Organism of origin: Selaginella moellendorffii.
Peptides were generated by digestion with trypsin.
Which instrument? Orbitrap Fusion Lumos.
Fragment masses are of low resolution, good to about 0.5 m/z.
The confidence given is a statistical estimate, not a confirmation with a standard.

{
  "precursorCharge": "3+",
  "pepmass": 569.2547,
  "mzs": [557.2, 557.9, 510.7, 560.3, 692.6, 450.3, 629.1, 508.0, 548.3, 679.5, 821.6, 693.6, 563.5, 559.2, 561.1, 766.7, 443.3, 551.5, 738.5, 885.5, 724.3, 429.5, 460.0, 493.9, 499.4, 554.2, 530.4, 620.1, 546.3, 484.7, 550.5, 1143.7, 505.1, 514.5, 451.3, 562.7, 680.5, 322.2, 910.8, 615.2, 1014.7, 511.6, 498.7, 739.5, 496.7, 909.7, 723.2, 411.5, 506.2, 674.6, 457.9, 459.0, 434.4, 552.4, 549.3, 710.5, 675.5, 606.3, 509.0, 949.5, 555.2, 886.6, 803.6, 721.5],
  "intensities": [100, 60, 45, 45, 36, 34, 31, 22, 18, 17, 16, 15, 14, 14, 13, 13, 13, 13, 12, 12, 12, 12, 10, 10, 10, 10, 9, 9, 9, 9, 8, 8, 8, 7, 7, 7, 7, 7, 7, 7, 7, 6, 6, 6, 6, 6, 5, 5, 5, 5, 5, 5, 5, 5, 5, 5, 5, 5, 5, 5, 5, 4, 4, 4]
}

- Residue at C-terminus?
  It is arginine (R).

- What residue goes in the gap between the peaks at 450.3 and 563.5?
  They sit 113.2 apart, and that matches leucine or isoleucine (L/I) (residue mass 113.1).

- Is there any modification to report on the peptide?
  Yes; oxidation on M12.

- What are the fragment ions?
  450.3 y3, 563.5 y4, 692.6 y5, 821.6 y6, 411.5 y6++, 484.7 y7++, 738.5 b6, 885.5 b7, 443.3 b7++, 1014.7 b8, 508.0 b8++, 1143.7 b9, 629.1 b10++, 674.6 y5-H2O, 803.6 y6-H2O, 679.5 y10-H2O++, 620.1 b10-H2O++, 766.7 y11++ or b12++, 451.3 y3 iso1, 693.6 y5 iso1, 739.5 b6 iso1, 886.6 b7 iso1

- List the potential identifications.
  SSRDEYFEELQM(ox)R
Probability: 99%

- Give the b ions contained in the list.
  b6, b7, b8, b9 and b10.

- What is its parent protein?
  AIG1-type G domain-containing protein (SELMODRAFT_182672, D8SU20), residues 521 to 533; it is shared, with other genes numbering 1.

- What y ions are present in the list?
  y3, y4, y5, y6 and y7.

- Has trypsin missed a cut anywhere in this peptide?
  1 missed, following R3.